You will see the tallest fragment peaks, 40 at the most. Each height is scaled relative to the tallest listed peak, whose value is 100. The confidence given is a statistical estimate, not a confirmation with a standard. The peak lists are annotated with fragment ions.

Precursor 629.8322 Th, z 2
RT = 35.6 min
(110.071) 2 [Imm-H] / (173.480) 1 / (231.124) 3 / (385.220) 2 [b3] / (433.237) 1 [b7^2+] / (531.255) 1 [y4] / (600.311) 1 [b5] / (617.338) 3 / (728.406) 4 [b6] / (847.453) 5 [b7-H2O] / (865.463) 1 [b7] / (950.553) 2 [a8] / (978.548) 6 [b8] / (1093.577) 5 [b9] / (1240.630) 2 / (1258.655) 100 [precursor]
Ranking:
#1 RLDSQKHIDF | 99%
Mods: none
Formula: C55H87N17O17
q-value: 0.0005
Precursor neutral mass: 1257.650 Da
Residues whose order the peaks leave open: R1-D3, S4-Q5

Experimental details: Organism: Homo sapiens. Sample details: run type: fraction series; strain: SK-N-MC expressing HLA-A*02:01; material: cells; health: Ewing sarcoma; treatment: untreated; extract: HLA class I peptides (bb7.2 immunoprecipitation); fraction: 7. Sample preparation did not include digestion with a protease. Instrument = Orbitrap Fusion.